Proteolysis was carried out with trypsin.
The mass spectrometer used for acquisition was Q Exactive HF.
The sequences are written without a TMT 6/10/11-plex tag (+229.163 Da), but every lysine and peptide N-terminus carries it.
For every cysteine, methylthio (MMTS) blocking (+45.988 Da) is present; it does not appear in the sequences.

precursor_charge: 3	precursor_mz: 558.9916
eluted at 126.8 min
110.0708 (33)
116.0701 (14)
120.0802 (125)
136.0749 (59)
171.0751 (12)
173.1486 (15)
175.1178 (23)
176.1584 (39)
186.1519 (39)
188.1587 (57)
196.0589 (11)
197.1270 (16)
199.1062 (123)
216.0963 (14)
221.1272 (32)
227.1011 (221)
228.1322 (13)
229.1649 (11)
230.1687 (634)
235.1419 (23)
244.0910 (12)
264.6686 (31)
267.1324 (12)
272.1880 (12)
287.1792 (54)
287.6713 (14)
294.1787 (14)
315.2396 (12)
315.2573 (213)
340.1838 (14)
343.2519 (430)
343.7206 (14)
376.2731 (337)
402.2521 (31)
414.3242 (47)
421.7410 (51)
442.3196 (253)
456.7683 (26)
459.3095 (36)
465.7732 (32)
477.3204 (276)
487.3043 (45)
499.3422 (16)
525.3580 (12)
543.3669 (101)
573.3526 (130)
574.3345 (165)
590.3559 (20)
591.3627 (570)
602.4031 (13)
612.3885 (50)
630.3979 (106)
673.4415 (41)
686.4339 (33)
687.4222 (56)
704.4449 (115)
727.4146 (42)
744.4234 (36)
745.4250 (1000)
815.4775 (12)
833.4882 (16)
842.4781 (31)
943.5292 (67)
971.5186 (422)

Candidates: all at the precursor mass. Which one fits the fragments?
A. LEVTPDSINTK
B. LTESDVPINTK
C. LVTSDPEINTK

The answer is C, LVTSDPEINTK. The matched b and y ions number 6 for A, 7 for B and 13 for C.

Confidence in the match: almost certain, 99%
What each peak is:
m/z 199.1062: int(PE-CO)
m/z 216.0963: int(NT)
m/z 227.1011: int(PE)
m/z 228.1322: int(IN)
m/z 230.1687: intact tag
m/z 287.1792: y3-H2O++
m/z 287.6713: y3-NH3++
m/z 315.2573: a1
m/z 340.1838: int(PEI)
m/z 343.2519: b1
m/z 343.7206: y4-H2O++
m/z 376.2731: y1
m/z 414.3242: a2
m/z 442.3196: b2
m/z 456.7683: y6-H2O++
m/z 459.3095: y2-H2O
m/z 465.7732: y6++
m/z 477.3204: y2
m/z 525.3580: b3-H2O
m/z 543.3669: b3
m/z 573.3526: y3-H2O
m/z 574.3345: y3-NH3
m/z 591.3627: y3
m/z 602.4031: a4
m/z 612.3885: b4-H2O
m/z 630.3979: b4
m/z 686.4339: y4-H2O
m/z 687.4222: y4-NH3
m/z 704.4449: y4
m/z 727.4146: b5-H2O
m/z 745.4250: b5
m/z 815.4775: y5-H2O
m/z 833.4882: y5
m/z 842.4781: b6
m/z 943.5292: a7
m/z 971.5186: b7